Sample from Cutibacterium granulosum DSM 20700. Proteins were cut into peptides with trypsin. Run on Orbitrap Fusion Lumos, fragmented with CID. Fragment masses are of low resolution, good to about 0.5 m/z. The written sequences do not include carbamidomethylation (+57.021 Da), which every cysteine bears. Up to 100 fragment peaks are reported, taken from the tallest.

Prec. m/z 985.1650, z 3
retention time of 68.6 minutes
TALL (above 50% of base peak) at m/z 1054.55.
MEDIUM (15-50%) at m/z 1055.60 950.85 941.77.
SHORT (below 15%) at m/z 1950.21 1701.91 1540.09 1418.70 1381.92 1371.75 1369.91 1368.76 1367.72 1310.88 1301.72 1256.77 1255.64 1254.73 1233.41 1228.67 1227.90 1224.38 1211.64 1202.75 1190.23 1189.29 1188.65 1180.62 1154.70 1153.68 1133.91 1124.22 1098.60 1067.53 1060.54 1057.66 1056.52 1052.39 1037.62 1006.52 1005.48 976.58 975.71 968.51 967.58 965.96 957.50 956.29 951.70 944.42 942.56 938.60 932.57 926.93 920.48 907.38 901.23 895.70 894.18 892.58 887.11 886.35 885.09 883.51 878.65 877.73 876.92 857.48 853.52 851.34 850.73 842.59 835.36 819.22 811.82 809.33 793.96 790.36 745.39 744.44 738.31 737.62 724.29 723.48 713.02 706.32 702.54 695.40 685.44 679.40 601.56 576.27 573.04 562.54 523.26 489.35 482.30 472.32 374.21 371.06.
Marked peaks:
489.35	y4+
576.27	y5+ +S
723.48	y6+ +F
886.35	y7+ +Y
1054.55	y9+ +PA
1153.68	y10+ +V
1254.73	y11+ +T
1367.72	y12+ +I
1005.48	b9+
744.44	b14++
793.96	b15++ +V
850.73	b16++ +I
901.23	b17++ +T
950.85	b18++ +V
1037.62	y9-NH3+
941.77	b18-H2O++
724.29	y6+ isotope
1006.52	b9+ isotope
1055.60	y9+ isotope
1154.70	y10+ isotope
1368.76	y12+ isotope
Candidate: RDAEAYLGEPVTNAVITVPAYFSDAQR (near certain, 99%)
Elemental formula: C131H201N35O43
Calculated monoisotopic mass: 2952.4618 Da
Mass error: +3.9 ppm
Share of listed intensity explained: 61%
Species: Cutibacterium granulosum
Precursor neutral mass: 2952.473 Da
Order taken from the database: R1-E9, P10-A14, P19-A20, D24-R27